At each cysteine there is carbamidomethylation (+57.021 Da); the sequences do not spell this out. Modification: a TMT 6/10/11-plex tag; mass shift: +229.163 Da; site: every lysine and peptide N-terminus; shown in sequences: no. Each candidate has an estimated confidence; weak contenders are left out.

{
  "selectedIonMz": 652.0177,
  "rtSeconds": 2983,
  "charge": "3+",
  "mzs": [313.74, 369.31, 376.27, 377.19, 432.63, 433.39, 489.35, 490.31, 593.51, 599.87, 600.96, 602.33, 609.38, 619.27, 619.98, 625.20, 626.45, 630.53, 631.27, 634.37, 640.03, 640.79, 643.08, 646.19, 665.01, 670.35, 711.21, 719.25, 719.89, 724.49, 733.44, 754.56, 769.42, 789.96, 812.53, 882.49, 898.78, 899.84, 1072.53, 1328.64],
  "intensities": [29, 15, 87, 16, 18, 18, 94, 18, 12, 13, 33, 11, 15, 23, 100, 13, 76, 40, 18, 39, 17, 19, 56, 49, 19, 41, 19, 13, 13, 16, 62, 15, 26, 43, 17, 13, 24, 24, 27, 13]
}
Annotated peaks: y2 (489.35), y1 (376.27), y3 (626.45), b11^2 (733.44), y9^2 (643.08), precursor-H2O^3 (646.19), b12^2 (789.96), b4 (670.35), b9^2 (600.96), y3^2 (313.74), b8 (1072.53), b5 (769.42), b10^2 (665.01), y2 M+1 (490.31), y12^2 (812.53), b11-H2O^2 (724.49), y1 M+1 (377.19), y4 (754.56), y3-NH3 (609.38), y5 (882.49), b10 (1328.64), y8^2 (593.51)
Rank 1: THSDVSSEQQHLK
Confidence in the match: 99%
Runners-up: none in contention
Mods: only the fixed ones | Formula: C77[13C]8H138N22[15N]2O28 | Theoretical neutral mass: 1953.0321 Da | Precursor mass error: -0.4 ppm | Bond coverage: 8 of 12 | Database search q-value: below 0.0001 | From protein: Glucocorticoid receptor (NR3C1, P04150) | Order not shown by the fragments: H2-D4, S6-E8

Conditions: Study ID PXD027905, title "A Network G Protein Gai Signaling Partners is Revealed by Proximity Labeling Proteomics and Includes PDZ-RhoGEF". Sample species: Homo sapiens. Cleaved with trypsin. How were the spectra acquired? On Orbitrap Fusion, using CID. Expect fragment mass errors of up to 0.5 m/z.